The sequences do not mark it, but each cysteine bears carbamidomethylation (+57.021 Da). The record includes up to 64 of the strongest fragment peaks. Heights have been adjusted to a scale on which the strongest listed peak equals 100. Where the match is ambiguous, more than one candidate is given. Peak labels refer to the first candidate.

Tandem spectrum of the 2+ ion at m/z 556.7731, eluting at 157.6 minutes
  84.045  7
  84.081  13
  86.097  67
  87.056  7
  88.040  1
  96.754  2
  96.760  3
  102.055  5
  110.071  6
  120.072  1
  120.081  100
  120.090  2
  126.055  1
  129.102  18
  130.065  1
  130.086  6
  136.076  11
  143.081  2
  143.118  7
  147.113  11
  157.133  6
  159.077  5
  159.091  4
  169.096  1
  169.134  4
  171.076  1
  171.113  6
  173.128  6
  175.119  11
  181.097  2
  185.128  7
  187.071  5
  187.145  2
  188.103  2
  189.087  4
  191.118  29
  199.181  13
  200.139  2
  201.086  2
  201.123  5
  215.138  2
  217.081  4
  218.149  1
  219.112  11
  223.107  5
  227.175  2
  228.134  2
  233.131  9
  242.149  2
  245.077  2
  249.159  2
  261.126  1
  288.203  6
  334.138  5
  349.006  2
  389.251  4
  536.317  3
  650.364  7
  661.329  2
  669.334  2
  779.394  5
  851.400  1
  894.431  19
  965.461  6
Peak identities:
m/z 175.119: y1+
m/z 288.203: y2+
m/z 389.251: y3+
m/z 536.317: y4+
m/z 650.364: y5+
m/z 779.394: y6+
m/z 894.431: y7+
m/z 965.461: y8+
m/z 219.112: b2+
m/z 334.138: b3+
m/z 191.118: a2+
m/z 159.077: int(AD-CO)
m/z 187.071: int(AD)
m/z 187.145: int(TL-CO)
m/z 215.138: int(TL)
m/z 217.081: int(DE-CO)
m/z 245.077: int(DE)
m/z 84.045: imm. E-H2O
m/z 86.097: imm. L/I
m/z 87.056: imm. N
m/z 88.040: imm. D
m/z 102.055: imm. E
m/z 120.081: imm. F
Match: FADENFTLR
Confidence in the match: 99%
PTMs: none
Formula: C50H73N13O16
Calculated mass: 1111.5298 Da
Explained intensity: 63%
Bonds covered: 8 of 8
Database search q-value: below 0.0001
Protein: Peptidyl-prolyl cis-trans isomerase E (TRIADDRAFT_63331, B3S234)
Neutral mass: 1111.532 Da
Order taken from the database: none

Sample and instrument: Material from Trichoplax sp. H2 was analysed. Conditions of this sample: material: whole animals. The peptides result from digestion with trypsin. MS instrument: Q Exactive | fragmentation: HCD.